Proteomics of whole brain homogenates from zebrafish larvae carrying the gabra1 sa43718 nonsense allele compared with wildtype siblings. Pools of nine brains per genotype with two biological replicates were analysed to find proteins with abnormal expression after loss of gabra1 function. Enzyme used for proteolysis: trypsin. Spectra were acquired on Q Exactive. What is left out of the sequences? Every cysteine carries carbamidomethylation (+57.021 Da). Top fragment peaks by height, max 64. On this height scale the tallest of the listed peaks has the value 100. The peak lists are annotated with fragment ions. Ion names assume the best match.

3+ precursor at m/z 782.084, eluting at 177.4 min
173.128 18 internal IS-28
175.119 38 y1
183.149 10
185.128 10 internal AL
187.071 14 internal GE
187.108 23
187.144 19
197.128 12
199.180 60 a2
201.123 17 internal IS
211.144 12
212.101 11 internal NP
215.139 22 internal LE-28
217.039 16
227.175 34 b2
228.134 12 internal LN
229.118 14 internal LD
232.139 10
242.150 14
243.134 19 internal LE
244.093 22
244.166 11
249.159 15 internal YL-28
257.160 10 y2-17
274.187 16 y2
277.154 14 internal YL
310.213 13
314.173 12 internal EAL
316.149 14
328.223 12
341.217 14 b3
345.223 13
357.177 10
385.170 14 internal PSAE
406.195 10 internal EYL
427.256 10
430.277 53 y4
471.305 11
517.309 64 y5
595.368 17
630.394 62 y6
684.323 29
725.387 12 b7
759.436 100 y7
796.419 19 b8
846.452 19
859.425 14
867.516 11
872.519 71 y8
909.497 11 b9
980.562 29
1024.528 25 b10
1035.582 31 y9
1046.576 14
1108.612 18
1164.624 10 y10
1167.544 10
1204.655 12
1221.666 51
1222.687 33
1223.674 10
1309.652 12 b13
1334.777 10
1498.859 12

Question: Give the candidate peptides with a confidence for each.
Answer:
* LLNPSAEALDVGEYLEISGVVR: 99%
Looks chimeric with: IITITGTQDQIQNAQYLLQNSALHLLGR, charge 4, m/z 781.43; its peaks: 232.14 (y2) | 328.22 (b3) | 345.22 (y3) | 595.37 (y5) | 980.56 (y9)